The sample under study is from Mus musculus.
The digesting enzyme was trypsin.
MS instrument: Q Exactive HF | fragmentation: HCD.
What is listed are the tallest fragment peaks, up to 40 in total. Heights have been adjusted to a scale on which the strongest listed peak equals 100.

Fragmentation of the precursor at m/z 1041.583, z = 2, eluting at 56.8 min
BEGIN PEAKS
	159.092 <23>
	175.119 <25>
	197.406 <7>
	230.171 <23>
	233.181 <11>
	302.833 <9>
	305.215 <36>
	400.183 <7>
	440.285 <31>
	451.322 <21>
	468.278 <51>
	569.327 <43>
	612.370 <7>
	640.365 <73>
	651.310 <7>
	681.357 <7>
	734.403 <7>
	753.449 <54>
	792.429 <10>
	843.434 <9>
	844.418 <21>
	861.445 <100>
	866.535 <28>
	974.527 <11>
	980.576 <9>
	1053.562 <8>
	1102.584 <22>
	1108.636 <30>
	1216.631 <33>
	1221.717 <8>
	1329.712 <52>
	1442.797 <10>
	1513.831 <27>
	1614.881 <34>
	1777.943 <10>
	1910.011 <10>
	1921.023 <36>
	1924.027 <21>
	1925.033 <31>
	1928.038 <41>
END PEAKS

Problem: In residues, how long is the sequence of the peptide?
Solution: Its length is 16 residues.

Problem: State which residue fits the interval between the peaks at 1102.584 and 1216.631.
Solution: The gap is 114.047, which matches asparagine (N), residue mass 114.043.

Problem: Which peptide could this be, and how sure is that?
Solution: [TMTpro]-YTAILNQIPSQSSSIR
ID confidence: 99%
Also possible: none

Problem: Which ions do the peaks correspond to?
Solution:
ion	m/z
y8	861.445
b3	640.365
b4	753.449
y12	1329.712
b1	468.278
b2	569.327
intact tag	305.215
y15	1614.881
y11	1216.631
a1	440.285
b7	1108.636
b5	866.535
y14	1513.831
y1	175.119
y10	1102.584
y8-NH3	844.418
y9	974.527
y13	1442.797
b14-NH3	1777.943
b6	980.576
y8-H2O	843.434
b8	1221.717
a3	612.370
PSQS internal	400.183

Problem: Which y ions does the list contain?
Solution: y1, y8, y9, y10, y11, y12, y13, y14 and y15.

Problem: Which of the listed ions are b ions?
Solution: b1, b2, b3, b4, b5, b6, b7 and b8.

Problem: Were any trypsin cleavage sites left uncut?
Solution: The peptide contains none.